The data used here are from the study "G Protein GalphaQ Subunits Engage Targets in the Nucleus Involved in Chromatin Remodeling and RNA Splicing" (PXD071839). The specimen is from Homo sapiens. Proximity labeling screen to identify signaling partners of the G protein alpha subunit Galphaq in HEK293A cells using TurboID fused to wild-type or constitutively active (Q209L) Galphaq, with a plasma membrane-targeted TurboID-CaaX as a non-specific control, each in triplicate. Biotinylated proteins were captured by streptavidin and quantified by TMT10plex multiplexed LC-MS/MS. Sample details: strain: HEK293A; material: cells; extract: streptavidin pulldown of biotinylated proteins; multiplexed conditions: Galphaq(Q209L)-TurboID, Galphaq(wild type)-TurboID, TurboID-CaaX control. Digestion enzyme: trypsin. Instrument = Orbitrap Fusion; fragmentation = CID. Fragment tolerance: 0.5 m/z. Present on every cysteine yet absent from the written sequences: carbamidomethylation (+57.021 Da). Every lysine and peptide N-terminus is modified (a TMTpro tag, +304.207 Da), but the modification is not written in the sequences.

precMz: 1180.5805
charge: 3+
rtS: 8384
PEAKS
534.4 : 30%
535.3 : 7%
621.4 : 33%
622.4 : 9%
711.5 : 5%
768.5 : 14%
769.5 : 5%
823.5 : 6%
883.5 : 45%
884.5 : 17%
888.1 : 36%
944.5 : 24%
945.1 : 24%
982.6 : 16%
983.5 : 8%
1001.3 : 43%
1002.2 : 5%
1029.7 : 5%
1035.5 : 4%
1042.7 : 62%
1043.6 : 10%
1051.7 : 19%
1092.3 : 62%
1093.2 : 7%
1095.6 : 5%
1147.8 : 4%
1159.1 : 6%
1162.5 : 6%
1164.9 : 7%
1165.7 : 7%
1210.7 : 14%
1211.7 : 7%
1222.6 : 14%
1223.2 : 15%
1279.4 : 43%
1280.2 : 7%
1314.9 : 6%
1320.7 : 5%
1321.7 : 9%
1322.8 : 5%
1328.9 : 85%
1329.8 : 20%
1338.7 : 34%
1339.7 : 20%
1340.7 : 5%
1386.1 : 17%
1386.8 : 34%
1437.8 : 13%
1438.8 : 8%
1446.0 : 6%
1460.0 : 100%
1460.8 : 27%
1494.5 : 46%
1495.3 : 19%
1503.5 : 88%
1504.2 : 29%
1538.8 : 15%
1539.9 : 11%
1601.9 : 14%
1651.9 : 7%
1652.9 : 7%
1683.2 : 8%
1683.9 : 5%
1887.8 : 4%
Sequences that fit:
- HSLEEEDENEEEILTVQDLVDFSPVYR at M+1 0.85
- none of these 0.15
Mods: only the fixed ones | Formula: C148[13C]7H237N35[15N]2O57 | Calculated monoisotopic mass: 3537.6960 Da | Cleavages seen: 15 of 26 | Protein match: Exocyst complex component 6 (EXOC6, Q8TAG9) | Taxon: Homo sapiens
Fragment assignments: y(4)+ (534.4); y(5)+ +S (621.4); y(6)+ +F (768.5); y(7)+ +D (883.5); y(8)+ +V (982.6); y(9)+ +L (1095.6); y(10)+ +D (1210.7); y(11)+ +Q (1338.7); y(12)+ +V (1437.8); y(13)+ +T (1538.8); y(14)+ +L (1651.9); b(6)+ (1029.7); b(11)++ (823.5); b(12)++ +E (888.1); b(13)+ +I (1887.8); b(13)++ (944.5); b(14)++ +L (1001.3); b(15)++ +T (1051.7); b(18)++ +VQD (1222.6); b(19)++ +L (1279.4); b(20)++ +V (1328.9); b(21)++ +D (1386.1); b(22)++ +F (1460.0); b(23)++ +S (1503.5); b(26)++ +PVY (1683.2); y(11)-NH3+ (1321.7); b(15)-H2O++ (1042.7); b(16)-H2O++ (1092.3); b(23)-H2O++ (1494.5); y(4)+ 13C (535.3); y(5)+ 13C (622.4); y(6)+ 13C (769.5); y(7)+ 13C (884.5); y(8)+ 13C (983.5); y(10)+ 13C (1211.7); y(11)-NH3+ 13C (1322.8); y(11)+ 13C (1339.7); y(12)+ 13C (1438.8); y(13)+ 13C (1539.9); y(14)+ 13C (1652.9)